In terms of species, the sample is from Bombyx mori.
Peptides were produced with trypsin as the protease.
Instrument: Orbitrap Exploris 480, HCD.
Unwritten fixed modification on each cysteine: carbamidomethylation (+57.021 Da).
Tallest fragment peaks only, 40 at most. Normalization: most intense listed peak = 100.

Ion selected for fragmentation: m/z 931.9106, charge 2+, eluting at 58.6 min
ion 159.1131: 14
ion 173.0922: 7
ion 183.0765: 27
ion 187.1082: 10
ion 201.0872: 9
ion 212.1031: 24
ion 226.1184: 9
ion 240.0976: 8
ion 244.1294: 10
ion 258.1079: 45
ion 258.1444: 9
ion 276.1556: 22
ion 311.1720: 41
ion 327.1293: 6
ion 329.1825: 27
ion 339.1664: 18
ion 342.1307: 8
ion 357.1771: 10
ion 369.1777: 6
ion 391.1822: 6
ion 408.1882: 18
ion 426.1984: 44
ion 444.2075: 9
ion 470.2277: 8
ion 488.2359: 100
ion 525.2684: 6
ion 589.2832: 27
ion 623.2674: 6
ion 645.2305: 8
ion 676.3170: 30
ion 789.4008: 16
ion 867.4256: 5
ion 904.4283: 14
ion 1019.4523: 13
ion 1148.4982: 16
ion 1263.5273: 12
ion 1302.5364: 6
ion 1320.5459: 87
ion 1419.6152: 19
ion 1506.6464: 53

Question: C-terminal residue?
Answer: K (lysine).

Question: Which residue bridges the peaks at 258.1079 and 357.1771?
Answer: Here the gap is 99.0692, a match for valine (V) with its residue mass of 99.0684.

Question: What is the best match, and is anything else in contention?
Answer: EAGVSVGDEDDLSTPDEK
Match probability: 99%

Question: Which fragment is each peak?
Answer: 276.1556 y2 +EK, 391.1822 y3 +D, 488.2359 y4 +P, 589.2832 y5 +T, 676.3170 y6 +S, 789.4008 y7 +L, 904.4283 y8 +D, 1019.4523 y9 +D, 1148.4982 y10 +E, 1263.5273 y11 +D, 1320.5459 y12 +G, 1419.6152 y13 +V, 1506.6464 y14 +S, 201.0872 b2 +EA, 258.1079 b3 +G, 357.1771 b4 +V, 444.2075 b5 +S, 258.1444 y2-18, 470.2277 y4-18, 1302.5364 y12-18, 183.0765 b2-18, 240.0976 b3-18, 339.1664 b4-18, 426.1984 b5-18, 525.2684 b6-18, 173.0922 a2, 329.1825 a4, 159.1131 internal-VS-28, 187.1082 internal-VS, 226.1184 internal-GVS-18, 244.1294 internal-GVS, 342.1307 internal-PDE

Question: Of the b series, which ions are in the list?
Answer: b2, b3, b4 and b5.

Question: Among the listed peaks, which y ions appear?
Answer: y2, y3, y4, y5, y6, y7, y8, y9, y10, y11, y12, y13 and y14.

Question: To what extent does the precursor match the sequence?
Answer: With a calculated m/z of 931.9105, the error comes to +0.1 ppm.

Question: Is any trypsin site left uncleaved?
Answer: The peptide contains none.